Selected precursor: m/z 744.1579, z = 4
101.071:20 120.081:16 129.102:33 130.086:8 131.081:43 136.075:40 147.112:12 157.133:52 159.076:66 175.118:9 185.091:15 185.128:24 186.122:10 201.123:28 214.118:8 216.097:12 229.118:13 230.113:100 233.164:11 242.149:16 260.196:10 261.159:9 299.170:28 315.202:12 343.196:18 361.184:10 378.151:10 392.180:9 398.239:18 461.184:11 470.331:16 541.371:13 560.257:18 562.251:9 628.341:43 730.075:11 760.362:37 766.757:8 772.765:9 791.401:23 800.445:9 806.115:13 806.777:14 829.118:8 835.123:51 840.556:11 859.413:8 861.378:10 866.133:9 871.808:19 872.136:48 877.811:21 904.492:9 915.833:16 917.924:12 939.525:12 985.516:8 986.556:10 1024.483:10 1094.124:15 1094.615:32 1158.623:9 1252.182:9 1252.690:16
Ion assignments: 101.071 imm(Q); 120.081 imm(F); 129.102 y1-H2O; 130.086 y1-NH3; 131.081 a2; 147.112 y1; 159.076 b2; 230.113 b3; 260.196 y2; 315.202 a4; 343.196 b4; 470.331 y4; 541.371 y9 2+; 806.115 y20 3+; 835.123 y21 3+; 840.556 y7; 877.811 y22 3+; 1094.124 y18 2+; 1252.182 y21 2+; 1252.690 y21 2+ iso1
Potential peptides:
* SAALQSTQSQEEFKLEDLKKLEPILK (90%)
Modifications: none
Monoisotopic mass: 2972.6070 Da
Precursor mass error: -1.5 ppm
Explained intensity: 41%
Cleavages seen: 11 of 25
Protein match: Axin interactor, dorsalization-associated protein (AIDA, Q96BJ3)
Protein's organism: Homo sapiens
Observed mass: 2972.602 Da
Order not shown by the fragments: S1-A2, T7-Q8, S9-D17, L18-K19, K20-E22, P23-I24

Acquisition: The origin of the sample is Homo sapiens. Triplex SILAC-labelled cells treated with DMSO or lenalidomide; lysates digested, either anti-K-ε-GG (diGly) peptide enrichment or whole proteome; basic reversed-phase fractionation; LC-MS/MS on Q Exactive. The proteins underwent trypsin digestion. Fragmentation: HCD.